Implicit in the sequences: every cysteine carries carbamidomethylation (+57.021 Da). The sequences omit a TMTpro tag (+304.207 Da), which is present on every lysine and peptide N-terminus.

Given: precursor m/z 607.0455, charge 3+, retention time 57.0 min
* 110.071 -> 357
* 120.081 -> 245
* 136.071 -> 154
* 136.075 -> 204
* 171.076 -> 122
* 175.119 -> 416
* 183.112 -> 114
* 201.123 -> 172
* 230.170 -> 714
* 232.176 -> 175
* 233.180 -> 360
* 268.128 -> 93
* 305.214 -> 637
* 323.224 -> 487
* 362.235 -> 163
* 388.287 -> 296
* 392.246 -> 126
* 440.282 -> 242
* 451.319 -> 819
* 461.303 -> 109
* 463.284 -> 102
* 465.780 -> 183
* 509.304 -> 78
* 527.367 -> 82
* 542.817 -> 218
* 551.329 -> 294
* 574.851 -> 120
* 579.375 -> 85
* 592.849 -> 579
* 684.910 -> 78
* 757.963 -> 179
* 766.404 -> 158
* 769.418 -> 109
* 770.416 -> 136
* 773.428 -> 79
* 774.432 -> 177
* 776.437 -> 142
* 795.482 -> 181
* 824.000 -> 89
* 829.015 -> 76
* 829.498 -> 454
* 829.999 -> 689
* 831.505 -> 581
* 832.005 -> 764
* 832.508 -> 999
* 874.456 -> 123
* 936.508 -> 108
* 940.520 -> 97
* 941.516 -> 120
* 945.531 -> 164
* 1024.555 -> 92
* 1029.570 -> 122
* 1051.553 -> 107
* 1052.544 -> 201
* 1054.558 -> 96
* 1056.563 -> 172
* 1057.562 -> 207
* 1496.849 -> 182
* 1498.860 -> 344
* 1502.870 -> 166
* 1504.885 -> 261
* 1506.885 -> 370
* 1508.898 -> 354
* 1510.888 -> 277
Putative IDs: {"GFQEGLKK": 0.90}
Modified residues: only the fixed ones | Precursor error: -2.1 ppm | Backbone bonds with an ion: 5 of 7 | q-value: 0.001 | Organism: Homo sapiens | Measured neutral mass: 1818.115 Da
Peak assignments:
* 110.071 -> 357 "?"
* 120.081 -> 245 "F immonium"
* 136.071 -> 154 "?"
* 136.075 -> 204 "?"
* 171.076 -> 122 "?"
* 175.119 -> 416 "?"
* 183.112 -> 114 "?"
* 201.123 -> 172 "?"
* 230.170 -> 714 "?"
* 232.176 -> 175 "?"
* 233.180 -> 360 "?"
* 268.128 -> 93 "?"
* 305.214 -> 637 "whole tag"
* 323.224 -> 487 "?"
* 362.235 -> 163 "b1"
* 388.287 -> 296 "?"
* 392.246 -> 126 "?"
* 440.282 -> 242 "?"
* 451.319 -> 819 "y1"
* 461.303 -> 109 "?"
* 463.284 -> 102 "?"
* 465.780 -> 183 "?"
* 509.304 -> 78 "b2"
* 527.367 -> 82 "y4 2+"
* 542.817 -> 218 "?"
* 551.329 -> 294 "?"
* 574.851 -> 120 "?"
* 579.375 -> 85 "?"
* 592.849 -> 579 "?"
* 684.910 -> 78 "b7 2+"
* 757.963 -> 179 "?"
* 766.404 -> 158 "b4"
* 769.418 -> 109 "?"
* 770.416 -> 136 "?"
* 773.428 -> 79 "?"
* 774.432 -> 177 "?"
* 776.437 -> 142 "?"
* 795.482 -> 181 "?"
* 824.000 -> 89 "?"
* 829.015 -> 76 "?"
* 829.498 -> 454 "?"
* 829.999 -> 689 "?"
* 831.505 -> 581 "?"
* 832.005 -> 764 "?"
* 832.508 -> 999 "?"
* 874.456 -> 123 "?"
* 936.508 -> 108 "b6"
* 940.520 -> 97 "?"
* 941.516 -> 120 "?"
* 945.531 -> 164 "?"
* 1024.555 -> 92 "?"
* 1029.570 -> 122 "?"
* 1051.553 -> 107 "?"
* 1052.544 -> 201 "?"
* 1054.558 -> 96 "?"
* 1056.563 -> 172 "?"
* 1057.562 -> 207 "?"
* 1496.849 -> 182 "?"
* 1498.860 -> 344 "?"
* 1502.870 -> 166 "?"
* 1504.885 -> 261 "?"
* 1506.885 -> 370 "?"
* 1508.898 -> 354 "?"
* 1510.888 -> 277 "?"

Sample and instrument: The origin of the sample is Homo sapiens. The digest was prepared with trypsin. Fragment spectra were generated by HCD and measured on Orbitrap Exploris 480.